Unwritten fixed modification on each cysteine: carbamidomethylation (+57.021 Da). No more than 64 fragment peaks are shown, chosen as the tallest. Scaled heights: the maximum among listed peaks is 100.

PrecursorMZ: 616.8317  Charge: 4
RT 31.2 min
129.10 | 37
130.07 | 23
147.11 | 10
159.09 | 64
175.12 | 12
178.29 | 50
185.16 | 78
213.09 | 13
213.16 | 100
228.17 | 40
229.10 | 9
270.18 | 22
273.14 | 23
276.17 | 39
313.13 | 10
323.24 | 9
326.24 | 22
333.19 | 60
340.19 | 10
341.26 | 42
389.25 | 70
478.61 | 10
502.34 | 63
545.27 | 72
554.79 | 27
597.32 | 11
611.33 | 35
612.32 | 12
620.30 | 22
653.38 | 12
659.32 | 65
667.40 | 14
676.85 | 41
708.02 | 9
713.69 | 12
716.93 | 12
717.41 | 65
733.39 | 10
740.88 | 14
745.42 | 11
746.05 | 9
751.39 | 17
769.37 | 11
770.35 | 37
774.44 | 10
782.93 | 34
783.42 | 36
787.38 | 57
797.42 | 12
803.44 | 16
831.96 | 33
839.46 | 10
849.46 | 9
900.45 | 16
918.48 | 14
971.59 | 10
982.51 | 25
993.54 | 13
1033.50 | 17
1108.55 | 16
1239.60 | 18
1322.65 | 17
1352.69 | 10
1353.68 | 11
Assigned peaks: 147.11 is y1, 333.19 is y2, 545.27 is y4, 273.14 is y4++, 659.32 is y5, 787.38 is y6, 900.45 is y7, 713.69 is y17+++, 751.39 is y18+++, 213.16 is b2, 326.24 is b3, 653.38 is b11++, 717.41 is b12++, 478.61 is b12+++, 782.93 is b13++, 839.46 is b14++, 129.10 is y1-H2O, 770.35 is y6-NH3, 185.16 is a2, 612.32 is precursor-H2O++++, 213.09 is int(PD), 229.10 is int(PM), 159.09 is W immonium, 783.42 is b13++ iso1
Rank 1: LVLPMIKEHIMQMLQNPDWK
Match confidence: 90%
Mods: none | Precursor mass error: +5.5 ppm | Cleavages seen: 10 of 19 | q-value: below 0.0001 | Organism: Mus musculus | Precursor neutral mass: 2463.298 Da | Residues the ladder does not order: L1-V2, P4-M11, P17-D18

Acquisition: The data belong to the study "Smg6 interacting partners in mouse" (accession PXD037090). Sampled organism(s): Mus musculus. Recorded for this sample: material: chromatoid body from testis; genotype: control (Smg6 floxed, Ngn3-Cre negative); extract: DDX4 immunoprecipitation (chromatoid body isolation). Proteins were subjected to digestion with trypsin. Fragmentation was carried out by HCD, with LTQ Orbitrap Elite as the instrument.